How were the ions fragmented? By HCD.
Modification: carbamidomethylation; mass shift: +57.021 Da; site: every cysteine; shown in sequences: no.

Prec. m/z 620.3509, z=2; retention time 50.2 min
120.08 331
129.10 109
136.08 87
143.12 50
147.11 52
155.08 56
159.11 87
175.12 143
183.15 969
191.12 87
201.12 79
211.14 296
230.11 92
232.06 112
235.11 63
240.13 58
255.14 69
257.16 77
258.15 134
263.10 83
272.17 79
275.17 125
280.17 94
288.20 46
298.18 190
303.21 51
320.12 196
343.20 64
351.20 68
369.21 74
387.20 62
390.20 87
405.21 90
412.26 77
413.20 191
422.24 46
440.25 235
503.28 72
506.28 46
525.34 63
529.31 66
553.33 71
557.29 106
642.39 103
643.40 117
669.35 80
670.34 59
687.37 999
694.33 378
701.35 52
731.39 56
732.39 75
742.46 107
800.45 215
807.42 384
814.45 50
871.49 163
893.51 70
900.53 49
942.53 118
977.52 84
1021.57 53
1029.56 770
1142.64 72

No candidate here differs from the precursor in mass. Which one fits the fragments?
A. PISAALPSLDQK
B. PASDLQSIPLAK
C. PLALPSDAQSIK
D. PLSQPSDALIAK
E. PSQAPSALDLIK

(A)
Matches among the b and y ions: 15 for A, 2 for B, 4 for C, 6 for D and 2 for E.

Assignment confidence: 99%
Assigned peaks:
- y1-H2O, 129.10
- y1, 147.11
- a2, 183.15
- internal-IS, 201.12
- b2, 211.14
- internal-SAA, 230.11
- y2-H2O, 257.16
- y2-NH3, 258.15
- y2, 275.17
- b3-H2O, 280.17
- b3, 298.18
- internal-ISAA, 343.20
- b4-H2O, 351.20
- b4, 369.21
- y3, 390.20
- a5, 412.26
- internal-PSLD, 413.20
- b5-H2O, 422.24
- b5, 440.25
- y4, 503.28
- y10-H2O²⁺, 506.28
- a6, 525.34
- b6, 553.33
- y6-H2O, 669.35
- y6-NH3, 670.34
- y6, 687.37
- y7, 800.45
- y8, 871.49
- y9, 942.53
- y10, 1029.56
- y11, 1142.64